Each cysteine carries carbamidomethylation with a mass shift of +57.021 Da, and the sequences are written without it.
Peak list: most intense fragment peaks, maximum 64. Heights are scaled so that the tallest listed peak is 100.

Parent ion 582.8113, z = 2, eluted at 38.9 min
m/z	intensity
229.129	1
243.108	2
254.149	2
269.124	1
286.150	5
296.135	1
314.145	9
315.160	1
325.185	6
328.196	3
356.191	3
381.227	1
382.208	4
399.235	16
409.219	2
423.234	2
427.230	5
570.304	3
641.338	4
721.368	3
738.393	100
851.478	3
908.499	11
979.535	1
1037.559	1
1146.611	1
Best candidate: AGGAGIPAFFTR (secure)
PTMs: none | Elemental formula: C54H81N15O14 | Theoretical neutral mass: 1163.6087 Da | Intensity explained: 87% | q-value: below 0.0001 | Source protein: Succinyl-CoA:3-ketoacid-coenzyme A transferase subunit A (CCNA_00206, A0A0H3C5D7) | Protein positions: 111-122 | Residues the ladder does not order: A1-G3, F10-R12
Peak annotations:
229.129	1	?
243.108	2	internal GGAG
254.149	2	?
269.124	1	?
286.150	5	a5
296.135	1	b5-H2O
314.145	9	b5
315.160	1	?
325.185	6	?
328.196	3	?
356.191	3	?
381.227	1	?
382.208	4	?
399.235	16	a6
409.219	2	b6-H2O
423.234	2	y3
427.230	5	b6
570.304	3	y4
641.338	4	y5
721.368	3	y6-NH3
738.393	100	y6
851.478	3	y7
908.499	11	y8
979.535	1	y9
1037.559	1	?
1146.611	1	?

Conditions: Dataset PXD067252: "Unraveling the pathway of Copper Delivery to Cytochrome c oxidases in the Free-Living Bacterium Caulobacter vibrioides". The sample originates from Caulobacter vibrioides NA1000. Sample details: strain: NA1000; material: whole cells. Digestion was done with trypsin. The mass spectrometer used for acquisition was timsTOF Pro.